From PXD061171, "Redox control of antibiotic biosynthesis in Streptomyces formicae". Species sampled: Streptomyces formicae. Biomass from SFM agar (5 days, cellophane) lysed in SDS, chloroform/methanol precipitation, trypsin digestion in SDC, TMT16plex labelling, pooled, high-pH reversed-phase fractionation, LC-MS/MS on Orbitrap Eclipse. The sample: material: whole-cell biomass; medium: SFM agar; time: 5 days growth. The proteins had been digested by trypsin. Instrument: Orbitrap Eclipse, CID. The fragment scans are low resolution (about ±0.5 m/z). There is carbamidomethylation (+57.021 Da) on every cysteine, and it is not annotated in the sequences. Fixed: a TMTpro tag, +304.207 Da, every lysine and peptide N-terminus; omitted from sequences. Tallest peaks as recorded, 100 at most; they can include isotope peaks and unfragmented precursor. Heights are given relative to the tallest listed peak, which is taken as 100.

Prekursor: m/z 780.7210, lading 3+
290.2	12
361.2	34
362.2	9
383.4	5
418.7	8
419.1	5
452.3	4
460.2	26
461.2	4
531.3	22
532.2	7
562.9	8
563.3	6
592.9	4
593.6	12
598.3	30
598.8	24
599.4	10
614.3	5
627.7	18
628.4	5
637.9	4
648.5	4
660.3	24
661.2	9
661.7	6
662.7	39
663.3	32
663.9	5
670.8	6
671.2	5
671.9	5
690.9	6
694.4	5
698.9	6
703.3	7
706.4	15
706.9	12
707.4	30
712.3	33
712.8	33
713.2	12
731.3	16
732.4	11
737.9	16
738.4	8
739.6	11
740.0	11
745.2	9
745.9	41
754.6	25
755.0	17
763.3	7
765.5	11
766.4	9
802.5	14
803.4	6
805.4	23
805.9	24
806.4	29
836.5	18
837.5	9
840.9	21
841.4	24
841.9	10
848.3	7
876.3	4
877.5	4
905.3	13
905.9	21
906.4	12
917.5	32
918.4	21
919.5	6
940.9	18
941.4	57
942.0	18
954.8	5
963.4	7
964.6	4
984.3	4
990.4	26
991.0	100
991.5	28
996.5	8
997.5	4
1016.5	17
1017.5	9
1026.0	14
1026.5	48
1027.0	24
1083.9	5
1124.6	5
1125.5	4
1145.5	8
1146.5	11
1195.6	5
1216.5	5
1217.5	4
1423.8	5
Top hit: FELAACQAEVDAAEAVADR (prob. 99%)
Mods: only the fixed ones; Calculated monoisotopic mass: 2339.1388 Da; Backbone bonds with an ion: 16 of 18; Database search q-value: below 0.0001; Measured neutral mass: 2339.141 Da; Order not fixed by the main ion series: E2-L3, D18-R19
Peak assignments: 991.0 [b16^2+]; 941.4 [b15^2+]; 1026.5 [b17^2+]; 662.7 [b9^2+]; 361.2 [y3]; 712.8 [b10^2+]; 917.5 [y9]; 598.3 [b8^2+]; 460.2 [y4]; 660.3 [y6]; 805.9 [b12^2+]; 841.4 [b13^2+]; 531.3 [y5]; 918.4 [y9 isotope]; 905.9 [b14^2+]; 836.5 [b5]; 1016.5 [y10]; 731.3 [y7]; 802.5 [y8]; 290.2 [y2]; 765.5 [b4]; 362.2 [y3 isotope]; 661.2 [y6 isotope]; 837.5 [b5 isotope]; 1017.5 [y10 isotope]; 996.5 [b6]; 1145.5 [y11]; 532.2 [y5 isotope]; 803.4 [y8 isotope]; 563.3 [b2-18]; 694.4 [b3]; 1216.5 [y12]; 1124.6 [b7]; 1423.8 [b10]; 1195.6 [b8]; 461.2 [y4 isotope]; 1125.5 [b7 isotope]; 452.3 [b1]; 1217.5 [y12 isotope]; 997.5 [b6 isotope]